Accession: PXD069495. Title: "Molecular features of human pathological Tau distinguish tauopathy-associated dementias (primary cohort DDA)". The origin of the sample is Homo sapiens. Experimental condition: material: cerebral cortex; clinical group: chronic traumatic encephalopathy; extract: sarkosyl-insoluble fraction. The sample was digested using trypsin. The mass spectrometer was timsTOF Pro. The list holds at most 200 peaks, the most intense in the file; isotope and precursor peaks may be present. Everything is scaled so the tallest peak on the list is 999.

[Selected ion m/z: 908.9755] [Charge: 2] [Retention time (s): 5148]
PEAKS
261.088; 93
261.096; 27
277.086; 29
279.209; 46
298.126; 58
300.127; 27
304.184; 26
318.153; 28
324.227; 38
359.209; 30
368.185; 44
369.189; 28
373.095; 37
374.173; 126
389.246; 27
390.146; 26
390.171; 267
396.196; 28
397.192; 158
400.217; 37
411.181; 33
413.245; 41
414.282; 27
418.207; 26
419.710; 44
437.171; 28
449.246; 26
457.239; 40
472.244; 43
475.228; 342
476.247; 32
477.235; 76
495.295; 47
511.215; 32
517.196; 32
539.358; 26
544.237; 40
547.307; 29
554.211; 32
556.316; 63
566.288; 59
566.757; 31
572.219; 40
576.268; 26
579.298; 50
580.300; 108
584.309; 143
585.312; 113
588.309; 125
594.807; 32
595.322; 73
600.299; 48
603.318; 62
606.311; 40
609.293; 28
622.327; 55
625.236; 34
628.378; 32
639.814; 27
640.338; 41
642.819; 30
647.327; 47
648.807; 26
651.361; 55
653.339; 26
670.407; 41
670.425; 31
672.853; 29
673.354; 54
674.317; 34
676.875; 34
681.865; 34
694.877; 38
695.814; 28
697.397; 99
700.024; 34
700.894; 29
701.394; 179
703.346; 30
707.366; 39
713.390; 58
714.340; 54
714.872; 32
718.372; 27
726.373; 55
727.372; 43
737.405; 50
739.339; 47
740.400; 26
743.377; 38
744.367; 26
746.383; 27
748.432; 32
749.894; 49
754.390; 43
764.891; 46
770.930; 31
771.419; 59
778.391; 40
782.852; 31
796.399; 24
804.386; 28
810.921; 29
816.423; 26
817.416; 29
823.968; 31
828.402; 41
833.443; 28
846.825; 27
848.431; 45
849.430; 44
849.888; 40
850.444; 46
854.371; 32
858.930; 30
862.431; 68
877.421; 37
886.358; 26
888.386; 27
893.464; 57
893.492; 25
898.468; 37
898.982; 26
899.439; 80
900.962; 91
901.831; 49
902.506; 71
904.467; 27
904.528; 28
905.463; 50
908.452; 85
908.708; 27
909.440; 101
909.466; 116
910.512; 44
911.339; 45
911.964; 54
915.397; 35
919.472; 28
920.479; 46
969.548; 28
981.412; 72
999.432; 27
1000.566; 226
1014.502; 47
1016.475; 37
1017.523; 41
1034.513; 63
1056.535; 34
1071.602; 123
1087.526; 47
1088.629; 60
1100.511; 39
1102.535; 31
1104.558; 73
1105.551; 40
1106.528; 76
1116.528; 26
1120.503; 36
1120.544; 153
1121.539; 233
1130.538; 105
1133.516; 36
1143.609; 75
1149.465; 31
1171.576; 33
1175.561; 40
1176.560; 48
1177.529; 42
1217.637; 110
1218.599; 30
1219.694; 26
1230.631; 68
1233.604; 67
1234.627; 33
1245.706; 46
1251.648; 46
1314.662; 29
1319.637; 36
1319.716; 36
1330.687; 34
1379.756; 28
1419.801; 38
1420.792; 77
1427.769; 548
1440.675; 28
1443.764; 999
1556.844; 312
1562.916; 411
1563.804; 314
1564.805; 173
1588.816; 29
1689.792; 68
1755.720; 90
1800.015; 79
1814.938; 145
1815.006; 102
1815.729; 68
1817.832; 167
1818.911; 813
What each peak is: b(2) 261.088, internal LPI 324.227, b(3) 374.173, y(3) 418.207, y(4) 475.228, a(5) 556.316, b(5) 584.309, b(5) M+1 585.312, y(5) 588.309, b(6) 697.397, y(6) 701.394, y(13)-H2O 2+ 713.390, y(7) 848.431, y(7) M+1 849.430, b(8) 898.468, y(8) 919.472, y(9)-NH3 1016.475, y(10)-CH4SO 1056.535, y(10)-H2O 1102.535, b(10) 1116.528, y(10) 1120.544, y(11) 1233.604, y(13)-CH4SO 1379.756, y(13) 1443.764, y(14) 1556.844
Rank 1: MELPIISNAM[Oxidation]LIGDQR, 0.99
Chemical formula: C77H133N21O25S2
Monoisotopic mass: 1815.9223 Da
Matched intensity: 23%
Bonds covered: 10 of 15
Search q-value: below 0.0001
Protein match: Long-chain-fatty-acid--CoA ligase ACSBG1 (ACSBG1, Q96GR2)
Species: Homo sapiens